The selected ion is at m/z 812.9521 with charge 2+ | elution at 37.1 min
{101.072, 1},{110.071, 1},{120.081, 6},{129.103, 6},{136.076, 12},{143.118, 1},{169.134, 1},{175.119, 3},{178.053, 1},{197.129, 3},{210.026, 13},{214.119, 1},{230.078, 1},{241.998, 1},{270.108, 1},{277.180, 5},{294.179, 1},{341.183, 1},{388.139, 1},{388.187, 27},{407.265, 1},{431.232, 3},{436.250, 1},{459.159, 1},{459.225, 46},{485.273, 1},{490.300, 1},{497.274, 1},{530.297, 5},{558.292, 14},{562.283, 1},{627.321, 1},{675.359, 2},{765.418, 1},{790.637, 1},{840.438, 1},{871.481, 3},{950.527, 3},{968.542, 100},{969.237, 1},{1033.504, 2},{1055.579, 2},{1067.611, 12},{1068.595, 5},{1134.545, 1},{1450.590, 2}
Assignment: [Gln->pyro-Glu]-QLYAVVPPVLTEQGK (99%)
Modified residues: cyclisation to pyroglutamate on the N-terminus
Formula: C76H121N17O22
Precursor mass error: +1.5 ppm
Intensity explained: 79%
Backbone bonds with an ion: 7 of 14
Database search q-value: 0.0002
Protein match: Citrate synthase (ACA1_183620, L8HAH1)
Taxon: Acanthamoeba castellanii
Precursor neutral mass: 1623.890 Da
Stretches of unproven order: Q1-Y3, P8-V9, T11-K15
Interpreted peaks:
{101.072, 1} <Imm-Q>,{110.071, 1} <n/a>,{120.081, 6} <n/a>,{129.103, 6} <y1-H2O>,{136.076, 12} <Imm-Y>,{143.118, 1} <n/a>,{169.134, 1} <n/a>,{175.119, 3} <n/a>,{178.053, 1} <n/a>,{197.129, 3} <a2>,{210.026, 13} <n/a>,{214.119, 1} <n/a>,{230.078, 1} <n/a>,{241.998, 1} <n/a>,{270.108, 1} <n/a>,{277.180, 5} <n/a>,{294.179, 1} <VPP internal>,{341.183, 1} <n/a>,{388.139, 1} <n/a>,{388.187, 27} <b3>,{407.265, 1} <PPVL internal>,{431.232, 3} <a4>,{436.250, 1} <y8^2>,{459.159, 1} <n/a>,{459.225, 46} <b4>,{485.273, 1} <n/a>,{490.300, 1} <n/a>,{497.274, 1} <n/a>,{530.297, 5} <a5>,{558.292, 14} <b5>,{562.283, 1} <y5>,{627.321, 1} <n/a>,{675.359, 2} <n/a>,{765.418, 1} <n/a>,{790.637, 1} <n/a>,{840.438, 1} <n/a>,{871.481, 3} <y8>,{950.527, 3} <b9>,{968.542, 100} <y9>,{969.237, 1} <n/a>,{1033.504, 2} <n/a>,{1055.579, 2} <n/a>,{1067.611, 12} <y10>,{1068.595, 5} <n/a>,{1134.545, 1} <n/a>,{1450.590, 2} <n/a>

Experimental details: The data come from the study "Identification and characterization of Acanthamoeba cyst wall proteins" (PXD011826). The sample under study is from Acanthamoeba castellanii str. Neff. The sample: strain: Neff; material: purified mature cyst walls. Digest: trypsin.